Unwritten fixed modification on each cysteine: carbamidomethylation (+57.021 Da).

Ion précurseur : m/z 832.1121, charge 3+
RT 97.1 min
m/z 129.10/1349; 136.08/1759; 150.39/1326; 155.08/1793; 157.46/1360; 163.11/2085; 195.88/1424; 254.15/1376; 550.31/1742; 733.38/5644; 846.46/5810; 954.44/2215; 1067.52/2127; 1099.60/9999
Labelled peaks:
155.08  int GP
254.15  int PGV
550.31  y10++
733.38  y6
846.46  y7
954.44  b10
1067.52  b11
1099.60  y10
Top candidate: SGPAPQSLSELLSQPGVIETSQLR - 0.60; something unlisted - 0.40
Neutral mass: 2493.314 Da

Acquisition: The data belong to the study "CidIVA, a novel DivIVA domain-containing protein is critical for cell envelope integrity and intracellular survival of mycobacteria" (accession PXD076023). Recorded for this sample: organism: Mycobacterium smegmatis; material: cell lysate immunoprecipitate; treatment: anti-FLAG pull-down; time: 12 h growth. The proteins were cleaved with trypsin. The peptide ions were fragmented by HCD; the mass spectrometer was orbitrap.